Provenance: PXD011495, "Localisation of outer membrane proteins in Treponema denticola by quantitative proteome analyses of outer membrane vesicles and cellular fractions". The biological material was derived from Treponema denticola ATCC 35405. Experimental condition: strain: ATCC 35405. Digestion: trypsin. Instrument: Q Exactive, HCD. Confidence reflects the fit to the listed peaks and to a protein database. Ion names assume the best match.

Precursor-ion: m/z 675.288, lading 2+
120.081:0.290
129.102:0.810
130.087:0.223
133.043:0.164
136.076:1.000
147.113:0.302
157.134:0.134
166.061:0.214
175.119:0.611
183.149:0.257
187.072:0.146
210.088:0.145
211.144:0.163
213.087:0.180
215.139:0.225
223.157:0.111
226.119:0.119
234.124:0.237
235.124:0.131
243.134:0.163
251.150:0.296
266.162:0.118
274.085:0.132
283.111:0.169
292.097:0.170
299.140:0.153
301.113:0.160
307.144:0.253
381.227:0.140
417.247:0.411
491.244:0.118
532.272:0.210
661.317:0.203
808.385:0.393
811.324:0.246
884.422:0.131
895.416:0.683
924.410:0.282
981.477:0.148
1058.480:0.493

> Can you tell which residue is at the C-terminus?
R, that is, arginine.

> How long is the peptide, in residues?
Number of residues: 11.

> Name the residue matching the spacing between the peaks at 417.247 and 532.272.
The spacing comes out at 115.025. That corresponds to aspartate (D), residue mass 115.027.

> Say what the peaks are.
175.119 [y1], 417.247 [y3], 532.272 [y4], 661.317 [y5], 808.385 [y6], 895.416 [y7], 1058.480 [y8], 292.097 [b3], 274.085 [b3-H2O], 215.139 [internal IE-CO], 243.134 [internal IE], 120.081 [immonium F], 136.076 [immonium Y]

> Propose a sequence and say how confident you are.
GSM[Oxidation]YSFEDIER
Confidence: 99%

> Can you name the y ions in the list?
y1, y3, y4, y5, y6, y7 and y8.

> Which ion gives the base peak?
The peak at m/z 136.076 comes from immonium Y, that is, the immonium ion of tyrosine.

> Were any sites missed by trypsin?
None present.

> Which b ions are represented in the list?
b3.